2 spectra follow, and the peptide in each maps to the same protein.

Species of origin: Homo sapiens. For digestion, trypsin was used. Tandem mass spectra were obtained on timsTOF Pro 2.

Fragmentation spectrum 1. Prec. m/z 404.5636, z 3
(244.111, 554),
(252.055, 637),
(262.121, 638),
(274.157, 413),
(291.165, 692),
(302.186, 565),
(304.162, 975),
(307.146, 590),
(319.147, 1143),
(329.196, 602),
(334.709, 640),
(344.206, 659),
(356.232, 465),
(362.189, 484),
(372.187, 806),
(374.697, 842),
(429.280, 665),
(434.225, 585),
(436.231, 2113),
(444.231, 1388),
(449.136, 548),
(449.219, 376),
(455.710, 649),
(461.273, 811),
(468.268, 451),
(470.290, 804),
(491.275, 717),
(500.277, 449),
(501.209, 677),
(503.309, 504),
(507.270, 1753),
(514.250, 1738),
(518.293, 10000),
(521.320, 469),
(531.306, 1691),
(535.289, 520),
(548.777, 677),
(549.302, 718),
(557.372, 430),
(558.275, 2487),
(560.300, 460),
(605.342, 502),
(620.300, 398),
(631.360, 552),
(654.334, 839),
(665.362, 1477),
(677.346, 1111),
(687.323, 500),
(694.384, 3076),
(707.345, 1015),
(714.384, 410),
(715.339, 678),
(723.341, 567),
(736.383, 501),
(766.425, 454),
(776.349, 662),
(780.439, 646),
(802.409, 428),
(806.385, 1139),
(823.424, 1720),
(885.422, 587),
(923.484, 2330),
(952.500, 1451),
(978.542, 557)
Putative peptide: LKFGTFGGLGSK (secure, 99%)
Identified fragments: internal FGG 262.121 | y3 291.165 | y8-H2O++ 374.697 | y5 461.273 | y6-H2O 500.277 | y6 518.293 | y7 665.362 | b6 694.384 | y9 823.424 | y10-H2O 952.500 | b10 978.542

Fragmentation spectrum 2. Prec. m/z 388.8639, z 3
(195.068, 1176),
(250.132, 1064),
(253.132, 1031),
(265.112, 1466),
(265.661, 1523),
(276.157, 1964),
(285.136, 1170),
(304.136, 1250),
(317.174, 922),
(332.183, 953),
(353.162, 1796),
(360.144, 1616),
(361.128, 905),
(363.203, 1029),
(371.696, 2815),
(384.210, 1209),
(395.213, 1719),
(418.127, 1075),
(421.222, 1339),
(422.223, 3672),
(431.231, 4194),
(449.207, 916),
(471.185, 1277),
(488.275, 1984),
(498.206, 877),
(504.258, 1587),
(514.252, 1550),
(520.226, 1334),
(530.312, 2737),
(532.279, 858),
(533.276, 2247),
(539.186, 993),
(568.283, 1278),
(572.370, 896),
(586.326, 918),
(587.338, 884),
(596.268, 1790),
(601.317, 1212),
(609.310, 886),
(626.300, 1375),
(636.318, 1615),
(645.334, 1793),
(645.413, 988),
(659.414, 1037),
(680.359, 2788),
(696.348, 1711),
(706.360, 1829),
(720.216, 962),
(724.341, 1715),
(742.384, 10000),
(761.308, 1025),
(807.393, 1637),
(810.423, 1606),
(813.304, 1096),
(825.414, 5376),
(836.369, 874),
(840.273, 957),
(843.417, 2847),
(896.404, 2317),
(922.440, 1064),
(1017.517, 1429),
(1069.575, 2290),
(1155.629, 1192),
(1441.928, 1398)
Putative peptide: FKM[Oxidation]PDVHFK (secure, 98%)
Identified fragments: y4++ 265.661 | y6++ 371.696 | a3 395.213 | y4 530.312 | y5 645.334 | y6 742.384 | y8 1017.517

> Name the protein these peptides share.
Neuroblast differentiation-associated protein AHNAK (AHNAK, Q09666).